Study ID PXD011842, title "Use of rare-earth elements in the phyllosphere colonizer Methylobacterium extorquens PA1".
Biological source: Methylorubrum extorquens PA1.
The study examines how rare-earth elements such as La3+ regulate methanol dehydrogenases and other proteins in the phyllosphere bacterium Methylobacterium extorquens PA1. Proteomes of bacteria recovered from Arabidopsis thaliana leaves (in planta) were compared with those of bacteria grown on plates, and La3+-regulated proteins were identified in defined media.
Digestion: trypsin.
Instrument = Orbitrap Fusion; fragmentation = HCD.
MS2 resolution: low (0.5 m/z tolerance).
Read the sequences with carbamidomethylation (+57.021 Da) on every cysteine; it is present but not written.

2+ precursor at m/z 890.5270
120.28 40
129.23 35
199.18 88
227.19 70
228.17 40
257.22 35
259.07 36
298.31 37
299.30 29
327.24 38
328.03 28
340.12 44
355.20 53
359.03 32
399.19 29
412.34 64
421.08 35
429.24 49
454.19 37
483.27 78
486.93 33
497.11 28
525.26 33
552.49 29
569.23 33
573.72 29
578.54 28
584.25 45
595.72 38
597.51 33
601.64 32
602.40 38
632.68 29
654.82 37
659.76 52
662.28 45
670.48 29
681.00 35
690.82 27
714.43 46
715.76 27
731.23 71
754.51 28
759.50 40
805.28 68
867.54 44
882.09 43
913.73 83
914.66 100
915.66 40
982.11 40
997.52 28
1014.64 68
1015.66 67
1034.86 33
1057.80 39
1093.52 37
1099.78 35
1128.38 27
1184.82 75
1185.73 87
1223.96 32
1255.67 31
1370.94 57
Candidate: LLLAGGAGLTGAALGLGGAAR
How sure: strong
Could also be: nothing close
Formula: C78H138N24O23; Precursor error: +1.6 ppm; Cleavages seen: 7 of 20; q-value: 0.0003; Precursor neutral mass: 1779.039 Da; Stretches of unproven order: A4-G6, G8-L9, G11-A13, L14-R21
Interpreted peaks:
120.28 40 ?
129.23 35 ?
199.18 88 a2
227.19 70 b2
228.17 40 ?
257.22 35 ?
259.07 36 ?
298.31 37 ?
299.30 29 ?
327.24 38 ?
328.03 28 ?
340.12 44 b3
355.20 53 ?
359.03 32 ?
399.19 29 ?
412.34 64 ?
421.08 35 ?
429.24 49 ?
454.19 37 ?
483.27 78 ?
486.93 33 ?
497.11 28 ?
525.26 33 b6
552.49 29 ?
569.23 33 ?
573.72 29 ?
578.54 28 b7-H2O
584.25 45 ?
595.72 38 ?
597.51 33 ?
601.64 32 ?
602.40 38 ?
632.68 29 ?
654.82 37 ?
659.76 52 ?
662.28 45 ?
670.48 29 ?
681.00 35 ?
690.82 27 ?
714.43 46 y8
715.76 27 ?
731.23 71 ?
754.51 28 ?
759.50 40 ?
805.28 68 ?
867.54 44 b10
882.09 43 ?
913.73 83 y11
914.66 100 ?
915.66 40 ?
982.11 40 ?
997.52 28 y12-NH3
1014.64 68 y12
1015.66 67 ?
1034.86 33 ?
1057.80 39 ?
1093.52 37 ?
1099.78 35 ?
1128.38 27 ?
1184.82 75 y14
1185.73 87 ?
1223.96 32 ?
1255.67 31 y15
1370.94 57 ?